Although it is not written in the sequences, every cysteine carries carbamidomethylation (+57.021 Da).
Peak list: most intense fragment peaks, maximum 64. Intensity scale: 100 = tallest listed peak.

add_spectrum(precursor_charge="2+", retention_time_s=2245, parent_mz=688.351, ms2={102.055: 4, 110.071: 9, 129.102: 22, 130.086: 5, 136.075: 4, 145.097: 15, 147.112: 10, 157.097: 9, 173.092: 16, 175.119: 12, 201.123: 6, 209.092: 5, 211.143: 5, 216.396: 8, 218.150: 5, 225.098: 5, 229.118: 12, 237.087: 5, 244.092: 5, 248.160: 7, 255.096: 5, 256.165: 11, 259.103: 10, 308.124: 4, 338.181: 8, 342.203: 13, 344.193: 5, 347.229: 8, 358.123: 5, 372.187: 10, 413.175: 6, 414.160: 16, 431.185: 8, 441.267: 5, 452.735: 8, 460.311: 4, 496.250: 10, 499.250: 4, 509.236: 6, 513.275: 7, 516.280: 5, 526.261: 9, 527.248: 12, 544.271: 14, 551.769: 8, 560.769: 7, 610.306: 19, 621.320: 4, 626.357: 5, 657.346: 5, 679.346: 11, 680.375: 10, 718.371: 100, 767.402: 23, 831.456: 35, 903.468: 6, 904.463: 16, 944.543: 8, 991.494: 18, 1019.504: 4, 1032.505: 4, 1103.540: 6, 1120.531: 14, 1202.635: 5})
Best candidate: GVVESHSSFGTLR (confidence 99%)
Modified residues: none
Elemental formula: C59H94N18O20
Explained intensity: 32%
Protein: Gasdermin-E (Gsdme, Q9Z2D3)
Location: 107-119
Annotation: immonium E at 102.055, immonium H at 110.071, a2 at 129.102, b2 at 157.097, y1 at 175.119, b3 at 256.165, y8²⁺ at 452.735, y9²⁺ at 496.250, y10-H2O²⁺ at 551.769, y10²⁺ at 560.769, y11²⁺ at 610.306, p-H2O²⁺ at 679.346, y6 at 680.375, y7 at 767.402, y8 at 904.463, y9 at 991.494, y10 at 1120.531

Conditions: Sample source (organism): Mus musculus. Recorded for this sample: strain: C57BL/6; material: jejunum enterocytes. The sample was digested using trypsin. Spectra were acquired by HCD fragmentation.